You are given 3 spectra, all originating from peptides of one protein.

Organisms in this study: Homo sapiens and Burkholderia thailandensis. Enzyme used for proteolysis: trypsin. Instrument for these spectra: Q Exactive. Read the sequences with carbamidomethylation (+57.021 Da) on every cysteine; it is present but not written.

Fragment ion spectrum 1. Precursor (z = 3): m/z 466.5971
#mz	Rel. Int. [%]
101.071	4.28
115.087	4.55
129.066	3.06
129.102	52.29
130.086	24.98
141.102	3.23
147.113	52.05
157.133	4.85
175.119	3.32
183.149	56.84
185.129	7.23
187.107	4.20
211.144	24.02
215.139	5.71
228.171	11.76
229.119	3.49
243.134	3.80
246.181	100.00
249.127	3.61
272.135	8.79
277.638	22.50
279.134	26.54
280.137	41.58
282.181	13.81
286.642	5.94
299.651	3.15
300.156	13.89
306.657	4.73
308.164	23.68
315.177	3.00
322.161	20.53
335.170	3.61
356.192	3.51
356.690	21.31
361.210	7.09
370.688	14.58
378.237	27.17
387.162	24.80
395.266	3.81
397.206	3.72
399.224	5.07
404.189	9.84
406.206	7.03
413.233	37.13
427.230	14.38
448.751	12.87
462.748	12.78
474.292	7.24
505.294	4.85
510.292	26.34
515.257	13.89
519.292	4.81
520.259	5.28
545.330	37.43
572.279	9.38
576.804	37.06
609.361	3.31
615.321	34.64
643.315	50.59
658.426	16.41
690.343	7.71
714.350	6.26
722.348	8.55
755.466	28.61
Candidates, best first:
1) RDDKGAPIALDVK 99%
Fragment ions: 147.11 (y1); 246.18 (y2); 361.21 (y3); 474.29 (y4); 545.33 (y5); 755.47 (y7); 378.24 (y7^2); 272.14 (b2); 387.16 (b3); 515.26 (b4); 572.28 (b5); 286.64 (b5^2); 643.32 (b6); 322.16 (b6^2); 370.69 (b7^2); 427.23 (b8^2); 462.75 (b9^2); 519.29 (b10^2); 576.80 (b11^2); 129.10 (y1-H2O); 130.09 (y1-NH3); 228.17 (y2-H2O); 249.13 (b4-H2O^2); 277.64 (b5-H2O^2); 615.32 (a6); 101.07 (internal GA-CO); 129.07 (internal GA); 157.13 (internal IA-CO); 183.15 (internal PI-CO); 185.13 (internal IA); 211.14 (internal PI); 229.12 (internal LD); 282.18 (internal API); 300.16 (internal ALD); 395.27 (internal PIAL); 399.22 (internal ALDV); 510.29 (internal PIALD); 609.36 (internal PIALDV)

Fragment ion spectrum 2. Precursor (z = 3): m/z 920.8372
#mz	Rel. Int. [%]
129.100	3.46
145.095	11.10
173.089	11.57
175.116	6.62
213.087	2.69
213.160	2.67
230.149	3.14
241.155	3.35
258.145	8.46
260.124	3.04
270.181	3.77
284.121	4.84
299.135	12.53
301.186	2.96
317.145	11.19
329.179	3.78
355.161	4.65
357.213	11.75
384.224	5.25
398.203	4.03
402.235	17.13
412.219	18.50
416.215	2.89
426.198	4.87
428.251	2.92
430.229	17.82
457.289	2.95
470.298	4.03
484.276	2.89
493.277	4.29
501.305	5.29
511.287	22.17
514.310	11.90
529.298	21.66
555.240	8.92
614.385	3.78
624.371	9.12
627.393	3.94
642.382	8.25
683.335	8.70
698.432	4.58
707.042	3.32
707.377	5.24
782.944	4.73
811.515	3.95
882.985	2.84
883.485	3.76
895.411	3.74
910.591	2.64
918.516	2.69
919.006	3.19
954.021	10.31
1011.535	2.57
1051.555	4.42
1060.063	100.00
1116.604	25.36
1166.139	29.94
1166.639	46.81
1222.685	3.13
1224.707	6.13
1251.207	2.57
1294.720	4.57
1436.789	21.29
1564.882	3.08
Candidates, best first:
1) TASGIVIPDAAAEKPDQGEVLAIGPGKR 99%
Fragment ions: 457.29 (y4); 514.31 (y5); 627.39 (y6); 698.43 (y7); 811.52 (y8); 910.59 (y9); 1224.71 (y12); 1436.79 (y14); 1564.88 (y15); 782.94 (y15^2); 882.99 (y17^2); 954.02 (y19^2); 1011.54 (y20^2); 1060.06 (y21^2); 1116.60 (y22^2); 1166.14 (y23^2); 1222.69 (y24^2); 260.12 (b3); 317.15 (b4); 430.23 (b5); 529.30 (b6); 642.38 (b7); 1051.56 (y21-NH3^2); 299.14 (b4-H2O); 412.22 (b5-H2O); 511.29 (b6-H2O); 624.37 (b7-H2O); 145.10 (a2); 402.24 (a5); 501.31 (a6); 614.39 (a7); 213.09 (internal PD); 213.16 (internal IV); 230.15 (internal EK-CO); 258.15 (internal EK); 270.18 (internal GIV); 355.16 (internal PDAA); 357.21 (internal SGIV); 426.20 (internal PDAAA); 555.24 (internal PDAAAE); 883.49 (y17^2 iso1); 1166.64 (y23^2 iso1)

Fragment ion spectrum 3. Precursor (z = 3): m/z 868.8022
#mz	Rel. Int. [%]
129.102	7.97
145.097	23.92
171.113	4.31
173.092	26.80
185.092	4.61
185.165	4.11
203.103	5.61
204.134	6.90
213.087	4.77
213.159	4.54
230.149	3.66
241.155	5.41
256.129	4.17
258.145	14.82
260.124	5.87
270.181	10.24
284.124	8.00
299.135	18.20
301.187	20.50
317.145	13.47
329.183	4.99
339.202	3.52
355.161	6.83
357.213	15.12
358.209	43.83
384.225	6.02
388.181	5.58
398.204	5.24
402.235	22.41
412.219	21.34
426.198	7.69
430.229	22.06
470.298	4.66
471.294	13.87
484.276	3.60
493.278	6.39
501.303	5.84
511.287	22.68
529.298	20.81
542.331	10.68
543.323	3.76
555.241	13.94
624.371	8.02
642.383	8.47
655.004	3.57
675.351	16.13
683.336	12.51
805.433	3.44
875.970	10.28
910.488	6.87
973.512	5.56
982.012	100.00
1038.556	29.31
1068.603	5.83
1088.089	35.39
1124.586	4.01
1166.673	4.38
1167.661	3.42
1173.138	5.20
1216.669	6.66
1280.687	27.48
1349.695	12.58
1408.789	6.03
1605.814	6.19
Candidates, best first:
1) TASGIVIPDAAAEKPDQGEVLAIGPGK 99%
Fragment ions: 204.13 (y2); 301.19 (y3); 358.21 (y4); 471.29 (y5); 542.33 (y6); 1068.60 (y11); 1280.69 (y13); 1408.79 (y14); 875.97 (y18^2); 982.01 (y20^2); 1038.56 (y21^2); 1088.09 (y22^2); 1173.14 (y24^2); 1216.67 (y25^2); 173.09 (b2); 260.12 (b3); 317.15 (b4); 430.23 (b5); 529.30 (b6); 642.38 (b7); 129.10 (y1-H2O); 299.14 (b4-H2O); 412.22 (b5-H2O); 511.29 (b6-H2O); 624.37 (b7-H2O); 145.10 (a2); 402.24 (a5); 501.30 (a6); 171.11 (internal GI); 185.09 (internal PD-CO); 185.17 (internal IV-CO); 213.09 (internal PD); 213.16 (internal IV); 230.15 (internal EK-CO); 258.15 (internal EK); 270.18 (internal GIV); 284.12 (internal PDA); 329.18 (internal AEK); 339.20 (internal AIGP); 355.16 (internal PDAA); 357.21 (internal SGIV); 426.20 (internal PDAAA); 555.24 (internal PDAAAE)

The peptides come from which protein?
Co-chaperonin GroES (groES, A0AAW9CYN9, Burkholderia thailandensis).

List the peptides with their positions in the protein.
TASGIVIPDAAAEKPDQGEVLAIGPGK (21-47), TASGIVIPDAAAEKPDQGEVLAIGPGKR (21-48), RDDKGAPIALDVK (48-60).

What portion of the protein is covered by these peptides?
The coverage comes to 40 of 97 residues, or 41%.